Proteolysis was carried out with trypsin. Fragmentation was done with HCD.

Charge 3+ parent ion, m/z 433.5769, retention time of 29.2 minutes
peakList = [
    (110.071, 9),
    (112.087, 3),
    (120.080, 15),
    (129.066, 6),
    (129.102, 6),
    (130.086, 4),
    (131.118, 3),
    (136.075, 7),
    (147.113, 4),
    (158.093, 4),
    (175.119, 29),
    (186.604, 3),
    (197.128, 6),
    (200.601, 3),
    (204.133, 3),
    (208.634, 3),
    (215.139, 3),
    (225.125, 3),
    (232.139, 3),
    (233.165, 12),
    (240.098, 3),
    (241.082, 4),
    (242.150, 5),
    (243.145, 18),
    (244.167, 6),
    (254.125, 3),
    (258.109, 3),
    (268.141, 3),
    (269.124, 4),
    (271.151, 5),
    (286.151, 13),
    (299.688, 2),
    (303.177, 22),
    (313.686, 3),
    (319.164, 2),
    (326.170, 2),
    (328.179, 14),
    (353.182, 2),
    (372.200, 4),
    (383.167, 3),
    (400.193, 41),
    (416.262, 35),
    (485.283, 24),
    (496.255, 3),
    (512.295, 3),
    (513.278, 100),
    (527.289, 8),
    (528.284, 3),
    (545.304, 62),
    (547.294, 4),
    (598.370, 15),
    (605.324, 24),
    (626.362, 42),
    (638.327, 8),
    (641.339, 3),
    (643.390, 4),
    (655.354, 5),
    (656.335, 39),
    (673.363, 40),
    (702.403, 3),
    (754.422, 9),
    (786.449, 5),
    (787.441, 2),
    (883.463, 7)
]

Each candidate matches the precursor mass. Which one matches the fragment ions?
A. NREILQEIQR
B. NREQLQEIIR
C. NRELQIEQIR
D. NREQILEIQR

Candidate A, NREILQEIQR. Matched b and y ions: 15 for A, 5 for B, 12 for C and 11 for D.

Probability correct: 0.99
Peaks accounted for: imm(R-NH3) 112.087 | y_1-NH3 158.093 | y_1 175.119 | b_3++ 200.601 | y_3++ 208.634 | internal QE-H2O 240.098 | internal LQ 242.150 | b_2-NH3 254.125 | internal QE 258.109 | b_2 271.151 | y_2-NH3 286.151 | y_2 303.177 | b_5++ 313.686 | y_5-H2O++ 328.179 | a_3 372.200 | b_3-NH3 383.167 | b_3 400.193 | y_3 416.262 | a_4 485.283 | b_4-NH3 496.255 | b_4 513.278 | y_4-H2O 527.289 | y_4 545.304 | a_5 598.370 | b_5 626.362 | y_5-H2O 655.354 | y_5-NH3 656.335 | y_5 673.363 | b_6 754.422 | y_6 786.449 | b_7 883.463